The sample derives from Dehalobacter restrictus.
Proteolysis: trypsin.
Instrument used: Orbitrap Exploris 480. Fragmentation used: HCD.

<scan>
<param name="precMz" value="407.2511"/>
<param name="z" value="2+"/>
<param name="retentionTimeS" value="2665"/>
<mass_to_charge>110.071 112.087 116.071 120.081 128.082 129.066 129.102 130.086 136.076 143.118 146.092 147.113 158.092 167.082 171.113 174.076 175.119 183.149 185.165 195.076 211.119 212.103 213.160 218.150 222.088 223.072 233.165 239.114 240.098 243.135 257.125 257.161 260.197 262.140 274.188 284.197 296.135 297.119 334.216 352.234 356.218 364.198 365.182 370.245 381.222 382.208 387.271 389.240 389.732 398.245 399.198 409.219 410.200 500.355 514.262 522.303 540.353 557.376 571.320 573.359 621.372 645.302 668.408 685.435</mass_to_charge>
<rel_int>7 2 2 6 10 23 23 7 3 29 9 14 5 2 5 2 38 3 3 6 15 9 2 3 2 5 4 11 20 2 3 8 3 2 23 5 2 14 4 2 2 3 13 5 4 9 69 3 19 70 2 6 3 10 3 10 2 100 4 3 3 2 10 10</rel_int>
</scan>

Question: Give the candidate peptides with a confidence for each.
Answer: QQGILVR (very strong, 99%)

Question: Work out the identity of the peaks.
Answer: imm R-NH3 (112.087); internal GI-CO (143.118); y1-NH3 (158.092); internal GI (171.113); y1 (175.119); internal LV-CO (185.165); internal LV (213.160); b2-H2O (239.114); b2-NH3 (240.098); b2 (257.125); y2-NH3 (257.161); y2 (274.188); internal GIL (284.197); b3-H2O (296.135); b3-NH3 (297.119); y3-NH3 (370.245); y3 (387.271); p-H2O^2 (398.245); b4-H2O (409.219); b4-NH3 (410.200); y4 (500.355); b5-H2O (522.303); y5-NH3 (540.353); y5 (557.376); b6-H2O (621.372); y6-NH3 (668.408); y6 (685.435)

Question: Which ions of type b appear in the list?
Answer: b2.

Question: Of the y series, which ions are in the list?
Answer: y1, y2, y3, y4, y5 and y6.

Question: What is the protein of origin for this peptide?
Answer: Histidinol-phosphate aminotransferase (hisC, A0A857DL32), residues 348 to 354.

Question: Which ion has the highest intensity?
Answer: m/z 557.376: y5, the last 5 residues (GILVR), charge 1+.